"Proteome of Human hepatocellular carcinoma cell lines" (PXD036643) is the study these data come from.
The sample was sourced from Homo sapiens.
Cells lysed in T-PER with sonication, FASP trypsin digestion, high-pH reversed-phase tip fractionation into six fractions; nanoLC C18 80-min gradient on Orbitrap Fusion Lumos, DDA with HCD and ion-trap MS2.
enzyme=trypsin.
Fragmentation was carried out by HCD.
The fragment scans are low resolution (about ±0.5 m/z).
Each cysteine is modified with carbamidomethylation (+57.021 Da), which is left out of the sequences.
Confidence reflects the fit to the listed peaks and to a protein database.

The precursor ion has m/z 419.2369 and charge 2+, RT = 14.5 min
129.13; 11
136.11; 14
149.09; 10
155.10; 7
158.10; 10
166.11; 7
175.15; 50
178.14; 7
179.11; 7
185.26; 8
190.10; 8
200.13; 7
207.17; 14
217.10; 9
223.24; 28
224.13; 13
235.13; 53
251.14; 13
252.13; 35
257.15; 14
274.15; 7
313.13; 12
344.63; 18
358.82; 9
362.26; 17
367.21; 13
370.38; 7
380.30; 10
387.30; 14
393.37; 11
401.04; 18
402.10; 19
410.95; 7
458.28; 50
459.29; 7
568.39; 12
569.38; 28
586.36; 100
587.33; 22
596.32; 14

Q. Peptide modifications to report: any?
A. Nope.

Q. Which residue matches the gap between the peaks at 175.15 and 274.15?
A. The match is valine (V): gap 99.00, residue mass 99.07.

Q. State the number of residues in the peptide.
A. A total of 7 residues.

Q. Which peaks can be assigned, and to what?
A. 158.10 y1-NH3; 175.15 y1; 235.13 b2-NH3; 252.13 b2; 257.15 y2-NH3; 274.15 y2; 402.10 y3; 569.38 y5-NH3; 586.36 y5; 587.33 y5 iso1

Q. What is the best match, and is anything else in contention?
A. HNLAQVR 0.95

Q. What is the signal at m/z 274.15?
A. m/z 274.15 corresponds to y2, i.e. the last 2 residues (VR), charge 1+.